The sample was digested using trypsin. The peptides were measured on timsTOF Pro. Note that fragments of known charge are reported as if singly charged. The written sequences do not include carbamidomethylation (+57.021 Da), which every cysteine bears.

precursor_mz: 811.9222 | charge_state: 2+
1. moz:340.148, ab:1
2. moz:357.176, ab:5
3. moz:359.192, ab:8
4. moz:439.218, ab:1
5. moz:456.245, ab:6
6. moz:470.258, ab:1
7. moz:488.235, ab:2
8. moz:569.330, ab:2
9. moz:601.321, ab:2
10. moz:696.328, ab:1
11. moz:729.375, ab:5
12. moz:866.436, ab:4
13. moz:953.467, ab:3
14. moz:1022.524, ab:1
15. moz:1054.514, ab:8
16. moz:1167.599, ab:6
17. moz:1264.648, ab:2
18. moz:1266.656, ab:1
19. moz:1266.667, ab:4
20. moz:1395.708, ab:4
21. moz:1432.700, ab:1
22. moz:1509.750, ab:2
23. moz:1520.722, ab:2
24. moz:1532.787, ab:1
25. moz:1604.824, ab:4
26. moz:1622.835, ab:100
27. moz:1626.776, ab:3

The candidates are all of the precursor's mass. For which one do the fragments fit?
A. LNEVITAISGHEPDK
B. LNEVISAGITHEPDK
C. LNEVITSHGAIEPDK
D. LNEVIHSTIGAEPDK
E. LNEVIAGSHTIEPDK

Option C: LNEVITSHGAIEPDK. How many b and y ions match? 12 for A, 11 for B, 16 for C, 12 for D and 13 for E.

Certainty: secure
Annotated peaks: p at 1622.84 | y3 at 359.19 | y10 at 1054.51 | b4 at 456.25 | y11 at 1167.60 | b3 at 357.18 | y7 at 729.38 | y13 at 1395.71 | y12 at 1266.67 | y8 at 866.44 | y9 at 953.47 | y14 at 1509.75 | b12 at 1264.65 | y4 at 488.24 | b5 at 569.33 | y5 at 601.32 | b4-17 at 439.22 | b3-17 at 340.15 | b10 at 1022.52